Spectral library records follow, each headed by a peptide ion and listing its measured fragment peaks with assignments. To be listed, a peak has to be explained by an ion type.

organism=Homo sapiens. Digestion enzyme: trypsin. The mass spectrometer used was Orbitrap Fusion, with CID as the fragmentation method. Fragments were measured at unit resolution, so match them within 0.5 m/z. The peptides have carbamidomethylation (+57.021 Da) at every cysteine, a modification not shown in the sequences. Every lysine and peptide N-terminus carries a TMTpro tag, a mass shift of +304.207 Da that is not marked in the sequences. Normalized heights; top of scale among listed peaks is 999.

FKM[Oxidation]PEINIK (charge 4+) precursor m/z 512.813
451.3 (999) [y1]
629.5 (381) [b5^2]
686.1 (264) [b6^2]
678.4 (159) [y3]
396.3 (123) [y4^2]
564.4 (108) [y2]
516.5 (70) [b3^2]
547.3 (69) [y2-17]
282.7 (51) [y2^2]
565.4 (41) [y2+i]
Confidence in the match: confident, 99%

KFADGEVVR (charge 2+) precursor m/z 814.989
559.4 (999) [y5]
1070.7 (875) [b4]
1071.7 (206) [b4+i]
560.4 (158) [y5+i]
892.5 (131) [y8]
737.6 (115) [b1]
1256.8 (86) [b6]
536.1 (85) [b4^2]
728.0 (84) [b8^2]
373.2 (82) [y3 or y7^2]
1454.9 (73) [b8]
893.4 (72) [y8+i]
1455.9 (68) [b8+i]
674.4 (59) [y6]
1355.9 (54) [b7]
738.7 (45) [b1+i]
955.7 (40) [b3]
Confidence in the match: confident, 99%

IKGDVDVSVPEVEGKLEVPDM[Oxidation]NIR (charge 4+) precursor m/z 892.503
1023.8 (999) [y15^2]
1117.1 (635) [y17^2]
512.1 (607) [b4^2]
761.4 (602) [y6]
618.9 (488) [b6^2]
712.1 (462) [b8^2]
762.3 (386) [y6+i]
936.3 (365) [b18^3]
1166.5 (359) [y18^2]
1273.4 (346) [y20^2]
860.5 (284) [y7]
549.3 (165) [y4]
861.5 (109) [y7+i]
910.6 (109) [y13^2]
Confidence in the match: confident, 99%

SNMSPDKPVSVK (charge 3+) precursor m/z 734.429
633.4 (999) [y6^2]
685.0 (896) [b7^2]
936.4 (637) [b6]
833.6 (423) [y5]
637.5 (362) [y3]
937.5 (303) [b6+i]
782.8 (223) [b9^2 or y9^2]
451.3 (198) [y1]
834.6 (193) [y5+i]
876.2 (131) [b11^2]
550.4 (97) [y2]
905.7 (92) [y11^2]
638.6 (70) [y3+i]
848.7 (51) [y10^2]
452.3 (45) [y1+i]
1265.8 (45) [y6]
706.4 (37) [b4-18]
Confidence in the match: confident, 99%